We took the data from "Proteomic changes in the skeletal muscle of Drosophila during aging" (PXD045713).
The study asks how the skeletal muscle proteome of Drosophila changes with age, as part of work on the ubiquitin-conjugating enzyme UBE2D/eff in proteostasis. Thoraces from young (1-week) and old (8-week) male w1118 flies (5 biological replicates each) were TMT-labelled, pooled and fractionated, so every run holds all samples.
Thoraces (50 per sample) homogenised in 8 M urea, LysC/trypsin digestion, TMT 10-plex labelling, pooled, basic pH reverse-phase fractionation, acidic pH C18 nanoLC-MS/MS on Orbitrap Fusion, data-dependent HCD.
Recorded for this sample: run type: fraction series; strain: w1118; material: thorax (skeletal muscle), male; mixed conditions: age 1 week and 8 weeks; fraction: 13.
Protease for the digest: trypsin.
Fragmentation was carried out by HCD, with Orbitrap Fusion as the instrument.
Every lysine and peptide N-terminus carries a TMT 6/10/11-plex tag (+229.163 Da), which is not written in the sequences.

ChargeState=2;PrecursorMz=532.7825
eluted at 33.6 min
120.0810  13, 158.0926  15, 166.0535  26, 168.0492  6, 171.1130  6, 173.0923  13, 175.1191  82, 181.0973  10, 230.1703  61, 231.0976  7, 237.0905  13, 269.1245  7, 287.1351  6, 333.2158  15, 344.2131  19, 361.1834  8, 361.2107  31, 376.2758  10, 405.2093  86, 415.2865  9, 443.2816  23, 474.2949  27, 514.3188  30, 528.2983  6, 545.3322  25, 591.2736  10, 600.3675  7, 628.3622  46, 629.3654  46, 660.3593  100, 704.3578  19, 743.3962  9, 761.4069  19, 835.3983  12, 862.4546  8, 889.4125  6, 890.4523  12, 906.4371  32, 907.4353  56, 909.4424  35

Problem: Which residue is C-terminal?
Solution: R, arginine.

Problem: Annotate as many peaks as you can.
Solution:
158.0926,y1-NH3
175.1191,y1
230.1703,tag ion
231.0976,int. TE
287.1351,y2-NH3
333.2158,a1
361.2107,b1
405.2093,y3
474.2949,b2
545.3322,b3
591.2736,y5
660.3593,b4
704.3578,y6
743.3962,b5-H2O
761.4069,b5
862.4546,a6
890.4523,b6

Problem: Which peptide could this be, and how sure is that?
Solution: MLADTER
How sure: 0.99